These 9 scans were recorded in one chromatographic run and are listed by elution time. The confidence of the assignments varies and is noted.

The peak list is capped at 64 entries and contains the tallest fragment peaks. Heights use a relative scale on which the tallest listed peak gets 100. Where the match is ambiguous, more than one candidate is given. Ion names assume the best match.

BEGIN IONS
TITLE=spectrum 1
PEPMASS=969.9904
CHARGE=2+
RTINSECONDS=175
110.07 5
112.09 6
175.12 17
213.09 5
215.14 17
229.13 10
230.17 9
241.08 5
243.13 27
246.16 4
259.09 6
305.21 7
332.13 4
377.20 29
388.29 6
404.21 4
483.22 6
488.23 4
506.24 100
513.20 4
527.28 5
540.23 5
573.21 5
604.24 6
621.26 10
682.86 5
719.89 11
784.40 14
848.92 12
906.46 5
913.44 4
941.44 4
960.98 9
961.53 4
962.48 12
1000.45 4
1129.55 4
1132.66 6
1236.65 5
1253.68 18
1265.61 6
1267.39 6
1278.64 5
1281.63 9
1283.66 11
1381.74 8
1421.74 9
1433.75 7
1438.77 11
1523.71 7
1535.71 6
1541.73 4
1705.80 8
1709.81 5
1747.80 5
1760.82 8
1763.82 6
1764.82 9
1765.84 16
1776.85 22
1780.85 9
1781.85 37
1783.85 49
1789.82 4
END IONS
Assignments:
506.24,y4+
377.20,y3+
243.13,b2+
1253.68,y8+
175.12,y1+
215.14,a2+
784.40,y11++
848.92,y12++
719.89,y10++
1438.77,y10+
229.13,y2-NH3+
621.26,y5+
960.98,precursor-H2O++
1421.74,y10-NH3+
1381.74,y9+
1433.75,b10+
305.21,whole tag
259.09,internal-EE
604.24,y5-NH3+
112.09,imm. R-NH3
1236.65,y8-NH3+
241.08,internal-EE-H2O
540.23,b5-H2O+
682.86,y9-NH3++
488.23,y4-H2O+
246.16,y2+
913.44,y13++
332.13,internal-EMA
ID: LEEEGQSLK[TMTpro]DEMAR
Conf.: secure, 99%
Backbone bonds with an ion: 11 of 13

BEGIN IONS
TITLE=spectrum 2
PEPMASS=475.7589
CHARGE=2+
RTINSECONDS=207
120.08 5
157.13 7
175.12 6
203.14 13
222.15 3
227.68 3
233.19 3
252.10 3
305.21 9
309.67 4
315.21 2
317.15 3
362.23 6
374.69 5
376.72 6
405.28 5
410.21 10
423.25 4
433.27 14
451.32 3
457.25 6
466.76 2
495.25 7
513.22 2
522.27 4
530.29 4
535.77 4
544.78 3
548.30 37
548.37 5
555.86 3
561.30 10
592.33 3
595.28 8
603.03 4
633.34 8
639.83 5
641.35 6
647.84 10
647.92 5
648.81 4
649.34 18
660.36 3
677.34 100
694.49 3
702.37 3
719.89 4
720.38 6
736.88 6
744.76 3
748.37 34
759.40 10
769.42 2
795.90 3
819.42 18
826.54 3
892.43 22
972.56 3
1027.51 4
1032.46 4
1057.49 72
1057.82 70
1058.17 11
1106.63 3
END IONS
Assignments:
677.34,b4+
548.30,b3+
748.37,b5+
649.34,a4+
819.42,b6+
433.27,b2+
203.14,y2+
305.21,whole tag
362.23,b1+
720.38,a5+
405.28,a2+
530.29,b3-H2O+
466.76,precursor-H2O++
ID: [TMTpro]-GADEAAL
Conf.: secure, 98%
Backbone bonds with an ion: 6 of 6

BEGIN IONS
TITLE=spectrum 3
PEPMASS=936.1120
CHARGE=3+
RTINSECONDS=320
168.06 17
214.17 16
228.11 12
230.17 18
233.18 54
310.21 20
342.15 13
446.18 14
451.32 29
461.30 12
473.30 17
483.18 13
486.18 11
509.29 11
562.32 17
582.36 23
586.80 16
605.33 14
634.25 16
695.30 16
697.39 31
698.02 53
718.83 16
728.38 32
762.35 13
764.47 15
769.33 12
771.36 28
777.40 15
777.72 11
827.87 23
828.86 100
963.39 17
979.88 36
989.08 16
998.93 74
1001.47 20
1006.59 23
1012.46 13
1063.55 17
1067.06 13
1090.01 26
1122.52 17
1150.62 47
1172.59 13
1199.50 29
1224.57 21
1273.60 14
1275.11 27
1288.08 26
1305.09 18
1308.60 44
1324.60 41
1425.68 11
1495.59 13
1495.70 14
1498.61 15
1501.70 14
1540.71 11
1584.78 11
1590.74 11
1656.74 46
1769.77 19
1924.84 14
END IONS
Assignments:
1150.62,y7+
1656.74,b13+
697.39,y3+
451.32,y1+
582.36,y2+
1001.47,y16++
1122.52,y18++
718.83,y10-NH3++
ID: [TMTpro]-EENQAGPEATTSDPQDLDMK[TMTpro] plus a sodium ion in place of a proton (+21.982 Da), site not determined
Conf.: outside chance, 30%

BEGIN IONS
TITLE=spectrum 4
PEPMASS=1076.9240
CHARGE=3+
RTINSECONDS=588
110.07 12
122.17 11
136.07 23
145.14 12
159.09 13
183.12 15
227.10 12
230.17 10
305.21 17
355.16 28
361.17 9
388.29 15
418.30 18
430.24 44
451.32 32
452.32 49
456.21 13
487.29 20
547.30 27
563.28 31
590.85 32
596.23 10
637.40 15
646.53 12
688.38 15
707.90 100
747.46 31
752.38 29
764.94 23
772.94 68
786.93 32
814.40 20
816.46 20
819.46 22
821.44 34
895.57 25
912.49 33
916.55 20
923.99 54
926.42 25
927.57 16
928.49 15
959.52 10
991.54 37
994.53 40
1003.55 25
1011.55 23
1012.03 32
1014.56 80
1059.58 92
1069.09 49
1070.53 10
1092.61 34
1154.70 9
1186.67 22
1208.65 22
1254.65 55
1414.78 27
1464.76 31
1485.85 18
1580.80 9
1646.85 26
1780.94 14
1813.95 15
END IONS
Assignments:
707.90,b7++
1059.58,b14-H2O++
991.54,y5+
821.44,b10-H2O++
1092.61,y6+
786.93,b9++
1012.03,b13++
590.85,b5++
451.32,y1+
355.16,internal-PEQ
1414.78,b7+
1003.55,b13-NH3++
136.07,imm. Y
819.46,y11-H2O++
1485.85,b8+
305.21,whole tag
637.40,y2+
1813.95,y13+
159.09,imm. W
456.21,internal-TPEQ
959.52,b12-H2O++
ID: [TMTpro]-QSNNK[TMTpro]YAASSYLSLTPEQWK[TMTpro] with an M+1 precursor
Conf.: favoured, 75%

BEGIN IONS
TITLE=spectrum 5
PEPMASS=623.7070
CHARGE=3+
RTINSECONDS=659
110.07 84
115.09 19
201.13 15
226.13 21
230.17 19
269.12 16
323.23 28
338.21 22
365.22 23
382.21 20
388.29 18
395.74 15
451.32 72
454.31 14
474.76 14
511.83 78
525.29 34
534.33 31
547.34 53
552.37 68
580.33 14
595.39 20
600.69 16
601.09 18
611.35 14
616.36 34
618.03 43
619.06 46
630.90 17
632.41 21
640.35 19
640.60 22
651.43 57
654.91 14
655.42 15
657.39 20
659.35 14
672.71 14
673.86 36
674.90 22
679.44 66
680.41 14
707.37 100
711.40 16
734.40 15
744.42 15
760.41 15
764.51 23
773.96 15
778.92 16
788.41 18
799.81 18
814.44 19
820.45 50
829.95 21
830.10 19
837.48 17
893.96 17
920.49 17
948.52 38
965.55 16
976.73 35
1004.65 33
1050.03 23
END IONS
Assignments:
707.37,b3+
451.32,y1+
552.37,y2+
651.43,y3+
547.34,b2+
820.45,b4+
618.03,precursor-NH3+++
764.51,y4+
ID: [TMTpro]-LEC[Carbamidomethyl]LQ[Deamidated]RIVTK[TMTpro]
Conf.: probable, 85%
Next best: [TMTpro]-LEC[Carbamidomethyl]LQRIVTK[TMTpro] with an M+1 precursor, outside chance, 5%
Either deamidation, or the instrument picked a heavier isotope.
Backbone bonds with an ion: 7 of 9

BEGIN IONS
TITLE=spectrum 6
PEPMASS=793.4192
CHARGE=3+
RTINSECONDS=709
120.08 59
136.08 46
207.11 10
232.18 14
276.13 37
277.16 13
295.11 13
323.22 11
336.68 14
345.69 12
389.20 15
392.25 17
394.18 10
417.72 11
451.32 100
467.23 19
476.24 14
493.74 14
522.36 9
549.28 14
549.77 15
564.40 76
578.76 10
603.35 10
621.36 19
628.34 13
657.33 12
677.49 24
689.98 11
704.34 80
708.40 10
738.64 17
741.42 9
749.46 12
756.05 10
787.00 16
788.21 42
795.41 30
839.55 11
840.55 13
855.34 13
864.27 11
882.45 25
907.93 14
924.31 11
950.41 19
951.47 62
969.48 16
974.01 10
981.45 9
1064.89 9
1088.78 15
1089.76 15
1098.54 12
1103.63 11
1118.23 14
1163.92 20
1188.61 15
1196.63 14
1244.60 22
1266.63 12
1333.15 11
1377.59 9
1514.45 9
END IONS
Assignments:
451.32,y1+
564.40,y2+
951.47,b7-H2O+
120.08,imm. F
136.08,imm. Y
276.13,internal-FQ
795.41,b5+
882.45,b6+
677.49,y3+
1244.60,b9+
392.25,b1+
969.48,b7+
840.55,y4+
277.16,internal-YL
1098.54,b8-H2O+
ID: [TMTpro]-SQTSSSSFQYMYLLK[TMTpro]
Conf.: secure, 99%
Backbone bonds with an ion: 9 of 14

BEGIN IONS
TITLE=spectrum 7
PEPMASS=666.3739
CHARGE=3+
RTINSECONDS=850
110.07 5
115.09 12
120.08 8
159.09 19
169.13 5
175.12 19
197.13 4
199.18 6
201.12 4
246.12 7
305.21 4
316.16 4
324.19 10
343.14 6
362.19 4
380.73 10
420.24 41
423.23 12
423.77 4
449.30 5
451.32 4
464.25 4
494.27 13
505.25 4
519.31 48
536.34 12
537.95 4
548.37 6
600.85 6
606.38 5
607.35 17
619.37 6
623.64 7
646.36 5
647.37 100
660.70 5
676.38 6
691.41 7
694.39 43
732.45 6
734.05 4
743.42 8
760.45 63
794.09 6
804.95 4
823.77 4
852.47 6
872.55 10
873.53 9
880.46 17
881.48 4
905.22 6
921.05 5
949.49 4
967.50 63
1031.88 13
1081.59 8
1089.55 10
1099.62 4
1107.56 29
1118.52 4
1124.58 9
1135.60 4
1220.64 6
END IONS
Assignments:
647.37,b3+
760.45,b4+
967.50,y8+
519.31,b2+
694.39,y6+
420.24,b1+
159.09,imm. W
175.12,y1+
880.46,y7+
607.35,y5+
494.27,y4+
423.23,y3+
873.53,b5+
120.08,imm. F
743.42,b4-NH3+
619.37,a3+
676.38,y6-H2O+
732.45,a4+
949.49,y8-H2O+
201.12,internal-SL
305.21,whole tag
ID: [TMTpro]-DVQLIRSWSLATFR with an M+1 precursor
Conf.: probable, 90%
Backbone bonds with an ion: 12 of 13

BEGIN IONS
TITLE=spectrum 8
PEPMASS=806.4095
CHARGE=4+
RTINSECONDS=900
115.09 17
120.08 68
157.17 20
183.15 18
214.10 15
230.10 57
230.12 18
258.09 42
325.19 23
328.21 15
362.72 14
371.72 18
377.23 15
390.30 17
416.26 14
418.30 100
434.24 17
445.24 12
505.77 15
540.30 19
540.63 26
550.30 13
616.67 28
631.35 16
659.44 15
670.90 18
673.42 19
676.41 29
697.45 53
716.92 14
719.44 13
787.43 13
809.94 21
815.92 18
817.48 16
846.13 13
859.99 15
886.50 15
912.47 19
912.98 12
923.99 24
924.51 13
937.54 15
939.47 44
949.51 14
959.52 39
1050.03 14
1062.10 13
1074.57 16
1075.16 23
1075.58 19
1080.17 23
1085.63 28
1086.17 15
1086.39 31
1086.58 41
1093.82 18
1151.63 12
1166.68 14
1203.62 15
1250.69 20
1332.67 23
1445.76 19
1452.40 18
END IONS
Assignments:
418.30,b1+
120.08,imm. F
676.41,y5+
1332.67,y10+
325.19,internal-PLN
673.42,b4+
912.47,y15-NH3++
1075.58,y8+ M+1
1445.76,y11+
815.92,y13++
390.30,a1+
817.48,b6+
1074.57,y8+
937.54,y7+
1203.62,y9+
416.26,y3+
ID: [TMTpro]-LPGTSGC[Carbamidomethyl]FPC[Carbamidomethyl]PLNALEEHNFLFQLR with an M+1 precursor
Conf.: probable, 90%
Backbone bonds with an ion: 11 of 24

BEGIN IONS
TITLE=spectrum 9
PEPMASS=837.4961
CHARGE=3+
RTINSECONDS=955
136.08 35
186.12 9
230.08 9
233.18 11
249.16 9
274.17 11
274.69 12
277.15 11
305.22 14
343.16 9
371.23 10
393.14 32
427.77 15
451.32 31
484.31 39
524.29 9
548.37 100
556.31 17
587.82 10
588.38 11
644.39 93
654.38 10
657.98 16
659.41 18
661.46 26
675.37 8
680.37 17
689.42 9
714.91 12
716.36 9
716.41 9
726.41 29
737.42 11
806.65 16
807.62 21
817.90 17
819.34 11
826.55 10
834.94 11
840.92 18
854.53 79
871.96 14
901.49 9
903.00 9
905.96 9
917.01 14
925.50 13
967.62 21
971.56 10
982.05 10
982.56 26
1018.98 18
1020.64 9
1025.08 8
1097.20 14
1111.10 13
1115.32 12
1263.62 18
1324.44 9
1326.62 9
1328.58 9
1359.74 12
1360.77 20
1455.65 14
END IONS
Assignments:
548.37,y2+
644.39,b3+
854.53,b5+
136.08,imm. Y
393.14,internal-YND
451.32,y1+
661.46,y3+
967.62,b6+
305.22,whole tag
1359.74,b9+
274.69,y2++
343.16,internal-NDI
1020.64,y6-H2O+
ID: [TMTpro]-PLEPILYNDILYTLPK[TMTpro]
Conf.: probable, 90%
Backbone bonds with an ion: 7 of 15

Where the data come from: Sample source (organism): Homo sapiens. The sample: run type: fraction series; material: spinal cord tissue; extract: high-pH reversed-phase peptide fraction; fraction: 23. The digest was prepared with trypsin. Fragmentation was carried out by HCD, with Orbitrap Astral as the instrument.